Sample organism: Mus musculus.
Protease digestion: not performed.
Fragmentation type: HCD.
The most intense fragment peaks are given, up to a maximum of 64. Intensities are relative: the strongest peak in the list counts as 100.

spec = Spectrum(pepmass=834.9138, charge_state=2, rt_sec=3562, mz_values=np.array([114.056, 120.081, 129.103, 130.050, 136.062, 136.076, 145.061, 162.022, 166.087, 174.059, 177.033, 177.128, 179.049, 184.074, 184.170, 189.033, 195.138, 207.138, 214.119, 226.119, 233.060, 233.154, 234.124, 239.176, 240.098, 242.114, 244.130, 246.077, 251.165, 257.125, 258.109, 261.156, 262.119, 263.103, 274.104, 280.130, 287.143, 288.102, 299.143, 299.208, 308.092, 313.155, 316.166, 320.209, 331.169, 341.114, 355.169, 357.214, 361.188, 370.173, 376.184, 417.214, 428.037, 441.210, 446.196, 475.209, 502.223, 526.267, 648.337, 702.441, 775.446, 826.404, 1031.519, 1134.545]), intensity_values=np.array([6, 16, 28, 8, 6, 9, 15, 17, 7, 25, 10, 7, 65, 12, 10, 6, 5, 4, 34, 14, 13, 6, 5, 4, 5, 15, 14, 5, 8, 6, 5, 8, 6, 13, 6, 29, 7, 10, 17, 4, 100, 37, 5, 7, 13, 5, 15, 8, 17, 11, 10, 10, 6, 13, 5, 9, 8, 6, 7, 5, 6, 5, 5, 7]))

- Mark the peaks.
  b1 at 114.06; immonium Y at 136.08; a2 at 214.12; b2 at 242.11; y2-NH3 at 244.13; y2 at 261.16; b3 at 370.17; y3 at 376.18; b4 at 441.21; parent-NH3(2+) at 826.40; b9 at 1031.52

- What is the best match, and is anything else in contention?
    (+42.01)-AQQAADKYLYVDKN | 99%